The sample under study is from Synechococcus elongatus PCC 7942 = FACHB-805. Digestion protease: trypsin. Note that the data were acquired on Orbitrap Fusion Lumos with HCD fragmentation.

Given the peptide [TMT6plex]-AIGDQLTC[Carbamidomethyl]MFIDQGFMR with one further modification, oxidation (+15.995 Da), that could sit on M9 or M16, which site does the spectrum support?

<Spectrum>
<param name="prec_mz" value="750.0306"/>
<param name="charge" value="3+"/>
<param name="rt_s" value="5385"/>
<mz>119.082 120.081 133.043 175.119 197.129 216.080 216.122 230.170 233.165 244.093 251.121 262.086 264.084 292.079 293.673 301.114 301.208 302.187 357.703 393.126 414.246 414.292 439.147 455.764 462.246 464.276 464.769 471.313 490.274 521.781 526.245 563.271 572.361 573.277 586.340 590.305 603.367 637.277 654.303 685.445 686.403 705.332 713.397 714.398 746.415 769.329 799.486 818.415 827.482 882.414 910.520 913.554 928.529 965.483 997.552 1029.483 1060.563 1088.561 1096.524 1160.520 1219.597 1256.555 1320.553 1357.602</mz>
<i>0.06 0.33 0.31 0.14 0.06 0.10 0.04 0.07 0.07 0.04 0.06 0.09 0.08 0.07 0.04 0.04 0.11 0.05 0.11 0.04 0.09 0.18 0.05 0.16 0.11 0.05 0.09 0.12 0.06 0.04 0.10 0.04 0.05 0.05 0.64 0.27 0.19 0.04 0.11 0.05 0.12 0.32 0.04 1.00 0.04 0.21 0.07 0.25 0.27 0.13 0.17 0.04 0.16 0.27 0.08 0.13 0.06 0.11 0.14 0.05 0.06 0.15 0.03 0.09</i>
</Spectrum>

With the modification on M16 there is a fit to y6 at 769.329, y7 at 882.414 and y8 at 1029.483; with it on M9 there is not. site: M16 | peptide: [TMT6plex]-AIGDQLTC[Carbamidomethyl]MFIDQGFM[Oxidation]R.

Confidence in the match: 99%
Fragment ions: 714.40 b5 | 586.34 b4 | 120.08 imm F | 705.33 y6-CH4SO | 133.04 imm C(cam) | 965.48 y8-CH4SO | 590.31 y5-CH4SO | 827.48 b6 | 818.42 y7-CH4SO | 769.33 y6 | 414.29 b2 | 910.52 b7-H2O | 928.53 b7 | 1256.56 y10-CH4SO | 175.12 y1 | 1096.52 y9-CH4SO | 882.41 y7 | 1029.48 y8 | 471.31 b3 | 686.40 a5 | 462.25 y4-CH4SO | 1088.56 b8 | 654.30 y5 | 301.21 b1 | 526.25 y4 | 262.09 TC[Carbamidomethyl] internal | 1357.60 y11-CH4SO | 264.08 C[Carbamidomethyl]M-CO internal | 799.49 a6 | 292.08 C[Carbamidomethyl]M internal | 230.17 tag ion | 1219.60 b9 | 1060.56 a8 | 1160.52 y9 | 439.15 C[Carbamidomethyl]MF internal | 301.11 GDQ internal | 244.09 DQ internal | 393.13 TC[Carbamidomethyl]M internal | 637.28 y5-NH3 | 1320.55 y10
Probable co-eluting peptide: [TMT6plex]-ITQIIDAAGATGYTVVSAGGR (3+), giving 572.36 b3 | 685.45 b4 | 746.42 y8 | 913.55 b6